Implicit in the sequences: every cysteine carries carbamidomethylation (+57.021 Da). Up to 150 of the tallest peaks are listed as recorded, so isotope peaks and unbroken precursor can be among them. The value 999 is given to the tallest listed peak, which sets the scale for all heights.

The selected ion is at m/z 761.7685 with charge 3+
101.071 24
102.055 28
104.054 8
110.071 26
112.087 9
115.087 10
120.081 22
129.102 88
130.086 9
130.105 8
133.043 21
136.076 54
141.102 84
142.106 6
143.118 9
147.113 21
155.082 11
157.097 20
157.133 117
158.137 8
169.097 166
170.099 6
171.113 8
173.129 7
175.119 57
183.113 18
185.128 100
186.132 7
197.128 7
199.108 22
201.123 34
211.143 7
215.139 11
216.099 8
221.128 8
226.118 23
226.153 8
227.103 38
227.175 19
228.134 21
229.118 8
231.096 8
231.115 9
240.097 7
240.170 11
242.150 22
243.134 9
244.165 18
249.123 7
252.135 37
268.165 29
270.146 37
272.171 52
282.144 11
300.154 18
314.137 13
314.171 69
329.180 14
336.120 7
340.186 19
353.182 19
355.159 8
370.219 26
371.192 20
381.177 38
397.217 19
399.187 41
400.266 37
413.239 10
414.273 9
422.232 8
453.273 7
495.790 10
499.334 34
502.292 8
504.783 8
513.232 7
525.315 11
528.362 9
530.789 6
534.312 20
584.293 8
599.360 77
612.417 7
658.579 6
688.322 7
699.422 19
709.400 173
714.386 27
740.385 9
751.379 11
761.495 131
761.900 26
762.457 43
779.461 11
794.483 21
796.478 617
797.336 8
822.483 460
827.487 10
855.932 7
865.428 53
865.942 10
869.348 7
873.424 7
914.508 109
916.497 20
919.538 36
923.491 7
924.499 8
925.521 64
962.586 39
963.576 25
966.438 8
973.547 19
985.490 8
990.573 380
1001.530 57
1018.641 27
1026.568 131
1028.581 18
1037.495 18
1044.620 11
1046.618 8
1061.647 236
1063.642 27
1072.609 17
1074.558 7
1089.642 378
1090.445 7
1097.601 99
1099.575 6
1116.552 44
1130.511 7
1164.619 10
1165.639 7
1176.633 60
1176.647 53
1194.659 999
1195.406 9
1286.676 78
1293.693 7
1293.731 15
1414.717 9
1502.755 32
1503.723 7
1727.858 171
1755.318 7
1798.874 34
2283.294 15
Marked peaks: 102.055 imm E | 112.087 imm R-NH3 | 141.102 internal PA-CO | 142.106 internal PA-CO isotope | 143.118 internal AV-CO | 155.082 internal PG | 169.097 internal PA | 170.099 internal PA isotope | 171.113 internal AV | 175.119 y1 | 197.128 internal VP | 199.108 internal EP-CO | 211.143 internal PL | 215.139 internal LE-CO | 226.153 internal KP | 227.103 internal EP | 231.096 internal TE | 243.134 internal LE | 252.135 internal PAT-H2O | 268.165 internal PAV | 270.146 internal PAT | 272.171 y2 | 340.186 internal PLE | 370.219 b3 | 397.217 internal PGNK | 399.187 internal PATE | 400.266 y3 | 453.273 internal PLEL | 495.790 b9++ | 504.783 y9-H2O++ | 525.315 internal PGNKK | 528.362 y4 | 699.422 y6 | 709.400 b6 | 794.483 a7 | 796.478 y7 | 822.483 b7 | 919.538 b8 | 925.521 y8 | 973.547 b9-NH3 | 990.573 b9 | 1026.568 y9 | 1061.647 a10 | 1072.609 b10-NH3 | 1089.642 b10 | 1097.601 y10 | 1176.647 y11-H2O | 1194.659 y11 | 1293.731 y12 | 2283.294 prec
Proposed sequence: [+43.0058]-GLRPLELPAVPATEPGNKKPR, 70%; or other, 30%
Precursor neutral mass: 2282.284 Da

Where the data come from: The sample under study is from Homo sapiens. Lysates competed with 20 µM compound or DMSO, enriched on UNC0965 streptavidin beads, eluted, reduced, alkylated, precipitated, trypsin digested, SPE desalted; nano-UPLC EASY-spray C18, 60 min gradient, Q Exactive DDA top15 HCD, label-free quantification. Recorded for this sample: strain: MCF7; material: whole cell lysate; extract: affinity pull-down on immobilised UNC0965 (biotinylated UNC0638). Protease used: trypsin. Data acquired on Q Exactive. Charge deconvolution was applied to those fragments whose charge was readable.